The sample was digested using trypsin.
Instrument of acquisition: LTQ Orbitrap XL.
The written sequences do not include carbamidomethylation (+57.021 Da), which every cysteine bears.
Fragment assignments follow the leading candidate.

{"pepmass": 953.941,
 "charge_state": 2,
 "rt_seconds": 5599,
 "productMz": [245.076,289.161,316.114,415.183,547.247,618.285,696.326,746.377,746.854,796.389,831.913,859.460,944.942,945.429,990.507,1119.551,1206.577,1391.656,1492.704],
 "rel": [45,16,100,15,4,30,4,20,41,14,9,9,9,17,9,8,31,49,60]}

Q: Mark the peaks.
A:
289.161: y2 +NR
547.247: y4 +EE
618.285: y5 +A
746.377: y6 +K
859.460: y7 +L
990.507: y8 +M
1119.551: y9 +E
1206.577: y10 +S
1391.656: y12 +GQ
696.326: y12++
1492.704: y13 +T
746.854: y13++
796.389: y14++ +V
831.913: y15++ +A
245.076: b2 +DE
316.114: b3 +A
415.183: b4 +V
944.942: p-H2O++
945.429: p-NH3++

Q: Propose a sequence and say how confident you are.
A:
1) DEAVTGQSEMLKAEENR [high, 99%]

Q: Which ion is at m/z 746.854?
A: m/z 746.854 is y13++: the last 13 residues (TGQSEMLKAEENR), charge 2+.